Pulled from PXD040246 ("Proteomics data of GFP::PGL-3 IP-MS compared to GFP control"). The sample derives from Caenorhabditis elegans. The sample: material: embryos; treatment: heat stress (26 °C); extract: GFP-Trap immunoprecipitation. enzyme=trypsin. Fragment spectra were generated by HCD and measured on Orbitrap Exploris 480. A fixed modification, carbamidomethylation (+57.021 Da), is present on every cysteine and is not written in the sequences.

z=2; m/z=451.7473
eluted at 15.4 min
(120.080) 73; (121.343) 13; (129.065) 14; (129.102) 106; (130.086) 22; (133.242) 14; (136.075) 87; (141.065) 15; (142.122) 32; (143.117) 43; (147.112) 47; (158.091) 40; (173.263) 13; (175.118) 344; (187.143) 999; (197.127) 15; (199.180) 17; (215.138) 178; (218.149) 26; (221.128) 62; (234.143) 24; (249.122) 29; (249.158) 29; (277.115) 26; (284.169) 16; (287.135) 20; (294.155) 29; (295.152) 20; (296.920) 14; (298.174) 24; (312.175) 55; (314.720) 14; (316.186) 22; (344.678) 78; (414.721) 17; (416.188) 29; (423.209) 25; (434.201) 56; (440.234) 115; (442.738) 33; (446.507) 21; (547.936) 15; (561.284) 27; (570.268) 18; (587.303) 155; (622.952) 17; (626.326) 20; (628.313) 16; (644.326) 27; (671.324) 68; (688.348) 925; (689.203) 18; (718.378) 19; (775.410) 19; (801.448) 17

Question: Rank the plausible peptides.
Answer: TITFQHR
Match confidence: very high

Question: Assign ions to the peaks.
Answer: [(175.118, "y1"), (312.175, "y2"), (440.234, "y3"), (587.303, "y4"), (294.155, "y4++"), (688.348, "y5"), (344.678, "y5++"), (215.138, "b2"), (316.186, "b3"), (158.091, "y1-NH3"), (295.152, "y2-NH3"), (423.209, "y3-NH3"), (671.324, "y5-NH3"), (197.127, "b2-H2O"), (298.174, "b3-H2O"), (187.143, "a2"), (442.738, "p-H2O++"), (221.128, "int. TF-CO"), (249.122, "int. TF"), (120.080, "Imm-F")]

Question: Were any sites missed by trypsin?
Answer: No site was missed.